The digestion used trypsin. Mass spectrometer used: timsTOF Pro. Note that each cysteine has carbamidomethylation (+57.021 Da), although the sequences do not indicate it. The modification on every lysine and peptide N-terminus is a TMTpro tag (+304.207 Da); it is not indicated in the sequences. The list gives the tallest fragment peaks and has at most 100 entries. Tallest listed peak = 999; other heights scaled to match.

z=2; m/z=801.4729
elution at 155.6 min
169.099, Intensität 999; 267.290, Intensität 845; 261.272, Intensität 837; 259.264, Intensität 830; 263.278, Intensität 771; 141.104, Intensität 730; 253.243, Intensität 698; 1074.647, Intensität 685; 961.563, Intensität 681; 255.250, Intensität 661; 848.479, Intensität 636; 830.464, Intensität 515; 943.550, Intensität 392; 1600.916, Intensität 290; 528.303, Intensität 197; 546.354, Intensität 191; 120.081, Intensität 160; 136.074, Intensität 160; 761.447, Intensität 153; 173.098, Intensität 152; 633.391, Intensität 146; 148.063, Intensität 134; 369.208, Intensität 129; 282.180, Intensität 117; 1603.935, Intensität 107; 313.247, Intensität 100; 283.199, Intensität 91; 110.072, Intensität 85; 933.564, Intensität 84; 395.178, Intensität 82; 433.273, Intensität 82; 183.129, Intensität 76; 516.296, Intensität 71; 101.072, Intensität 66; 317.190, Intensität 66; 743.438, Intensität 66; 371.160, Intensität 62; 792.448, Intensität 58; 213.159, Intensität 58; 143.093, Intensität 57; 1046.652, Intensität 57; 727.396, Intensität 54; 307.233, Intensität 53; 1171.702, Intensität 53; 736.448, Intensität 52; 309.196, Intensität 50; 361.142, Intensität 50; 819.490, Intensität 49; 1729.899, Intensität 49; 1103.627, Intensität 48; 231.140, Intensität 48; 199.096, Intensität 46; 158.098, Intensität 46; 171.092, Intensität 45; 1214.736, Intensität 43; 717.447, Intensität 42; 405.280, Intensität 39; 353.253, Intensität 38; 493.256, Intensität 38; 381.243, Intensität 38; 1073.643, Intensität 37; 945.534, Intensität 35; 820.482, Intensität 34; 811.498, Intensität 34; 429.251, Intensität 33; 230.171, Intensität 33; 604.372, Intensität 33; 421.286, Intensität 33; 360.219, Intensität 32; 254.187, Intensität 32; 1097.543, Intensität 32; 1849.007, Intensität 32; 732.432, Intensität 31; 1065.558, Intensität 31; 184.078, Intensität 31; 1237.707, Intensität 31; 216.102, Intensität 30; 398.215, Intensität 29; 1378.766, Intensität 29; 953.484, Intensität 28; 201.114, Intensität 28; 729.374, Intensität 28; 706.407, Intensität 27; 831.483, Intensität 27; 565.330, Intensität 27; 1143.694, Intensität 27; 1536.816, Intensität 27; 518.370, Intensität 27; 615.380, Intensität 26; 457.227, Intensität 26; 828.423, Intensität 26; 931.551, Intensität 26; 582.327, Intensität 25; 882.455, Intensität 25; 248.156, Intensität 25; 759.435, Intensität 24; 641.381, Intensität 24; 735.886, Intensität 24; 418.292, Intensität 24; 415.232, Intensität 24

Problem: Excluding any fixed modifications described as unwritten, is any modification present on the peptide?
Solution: No, there is none to report.

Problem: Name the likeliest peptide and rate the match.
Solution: QLSQSLLPAIVE
Estimated confidence: high, 99%

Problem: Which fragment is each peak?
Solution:
* 148.063 = y1
* 528.303 = y5
* 641.381 = y6
* 433.273 = b1
* 546.354 = b2
* 633.391 = b3
* 761.447 = b4
* 848.479 = b5
* 961.563 = b6
* 1074.647 = b7
* 1171.702 = b8
* 615.380 = b3-18
* 743.438 = b4-18
* 830.464 = b5-18
* 943.550 = b6-18
* 405.280 = a1
* 820.482 = a5
* 933.564 = a6
* 1046.652 = a7
* 282.180 = internal LPA
* 101.072 = Imm-Q

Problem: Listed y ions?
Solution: y1, y5 and y6.

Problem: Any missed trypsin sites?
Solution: None present.